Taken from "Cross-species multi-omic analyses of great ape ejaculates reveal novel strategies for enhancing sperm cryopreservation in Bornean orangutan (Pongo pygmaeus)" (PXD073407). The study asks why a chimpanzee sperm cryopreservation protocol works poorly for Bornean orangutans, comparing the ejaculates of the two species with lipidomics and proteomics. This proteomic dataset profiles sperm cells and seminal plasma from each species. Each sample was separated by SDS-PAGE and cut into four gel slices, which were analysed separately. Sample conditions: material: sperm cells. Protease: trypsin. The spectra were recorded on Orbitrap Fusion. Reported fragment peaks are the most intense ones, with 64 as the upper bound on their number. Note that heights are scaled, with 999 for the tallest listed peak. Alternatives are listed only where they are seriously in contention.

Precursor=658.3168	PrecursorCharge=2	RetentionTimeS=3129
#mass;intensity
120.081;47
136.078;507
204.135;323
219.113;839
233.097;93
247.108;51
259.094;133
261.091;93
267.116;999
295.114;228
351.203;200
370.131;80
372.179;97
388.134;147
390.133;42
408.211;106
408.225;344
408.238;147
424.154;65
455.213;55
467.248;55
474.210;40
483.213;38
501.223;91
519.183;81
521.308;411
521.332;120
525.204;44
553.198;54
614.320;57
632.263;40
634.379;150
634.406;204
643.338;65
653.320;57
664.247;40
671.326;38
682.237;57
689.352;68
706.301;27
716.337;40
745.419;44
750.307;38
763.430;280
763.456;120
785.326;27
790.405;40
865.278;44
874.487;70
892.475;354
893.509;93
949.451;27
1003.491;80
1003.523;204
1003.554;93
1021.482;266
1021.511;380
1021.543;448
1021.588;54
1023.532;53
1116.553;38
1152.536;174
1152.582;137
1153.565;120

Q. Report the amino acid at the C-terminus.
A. That is lysine (K).

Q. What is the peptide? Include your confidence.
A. YMEEEILGFGK 99%

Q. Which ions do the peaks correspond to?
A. [(267.12, "a(2)+"), (136.08, "Y immonium"), (521.31, "y(5)+"), (1021.51, "y(9)+"), (892.48, "y(8)+"), (408.23, "y(4)+"), (204.14, "y(2)+"), (763.43, "y(7)+"), (295.11, "b(2)+"), (1003.52, "y(9)-H2O+"), (351.20, "y(3)+"), (388.13, "internal-EEE"), (259.09, "internal-EE"), (372.18, "internal-EEI"), (233.10, "internal-ME-CO"), (261.09, "internal-ME"), (501.22, "internal-EEEI"), (424.15, "b(3)+"), (682.24, "b(5)+"), (553.20, "b(4)+"), (120.08, "F immonium"), (525.20, "a(4)+"), (745.42, "y(7)-H2O+"), (390.13, "internal-MEE")]

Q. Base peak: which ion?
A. For m/z 267.116, the assignment is a(2)+: the first 2 residues (YM), charge 1+, minus CO.

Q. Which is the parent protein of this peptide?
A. Acrosin-binding protein (ACRBP, G2HEW0, Pan troglodytes), residues 348 to 358; the same sequence is also encoded elsewhere (other genes: 1).

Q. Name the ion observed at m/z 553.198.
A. m/z 553.198: b(4)+, the first 4 residues (YMEE), charge 1+.